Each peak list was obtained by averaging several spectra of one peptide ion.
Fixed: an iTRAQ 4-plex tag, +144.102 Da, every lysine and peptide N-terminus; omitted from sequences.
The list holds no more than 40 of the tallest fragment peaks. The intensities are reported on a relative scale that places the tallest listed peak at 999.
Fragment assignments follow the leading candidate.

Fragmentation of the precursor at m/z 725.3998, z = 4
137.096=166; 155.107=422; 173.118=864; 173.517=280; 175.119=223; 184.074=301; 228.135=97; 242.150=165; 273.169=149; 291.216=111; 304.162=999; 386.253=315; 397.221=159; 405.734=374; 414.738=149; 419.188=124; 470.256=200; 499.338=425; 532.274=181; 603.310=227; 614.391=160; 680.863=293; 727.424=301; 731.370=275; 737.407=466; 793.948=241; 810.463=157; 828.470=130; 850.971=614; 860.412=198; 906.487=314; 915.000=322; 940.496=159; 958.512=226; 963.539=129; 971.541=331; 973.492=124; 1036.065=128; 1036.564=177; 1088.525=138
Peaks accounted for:
175.119  y1 +R
304.162  y2 +E
419.188  y3 +D
532.274  y4 +L
603.310  y5 +A
731.370  y6 +Q
860.412  y7 +E
973.492  y8 +L
1088.525  y9 +D
680.863  y10^2 +K
737.407  y11^2 +L
793.948  y12^2 +L
850.971  y13^2 +N
915.000  y14^2 +Q
971.541  y15^2 +L
1036.065  y16^2 +E
273.169  b1 +Q
386.253  b2 +L
499.338  b3 +I
727.424  b5 +NN
828.470  b6 +T
906.487  y14-NH3^2
810.463  b6-H2O
940.496  b7-NH3
228.135  internal IN
242.150  internal LQ
1036.564  y16^2+i
Proposed peptides:
1. QLINNTELQNLLKDLEQALDER, 99%
Mods: only the fixed ones | Elemental formula: C119[13C]6H212N34[15N]2O42 | Monoisotopic mass: 2897.5702 Da | Bond coverage: 20 of 21

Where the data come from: The origin of the sample is Plasmodium falciparum. Spectra were acquired by HCD fragmentation.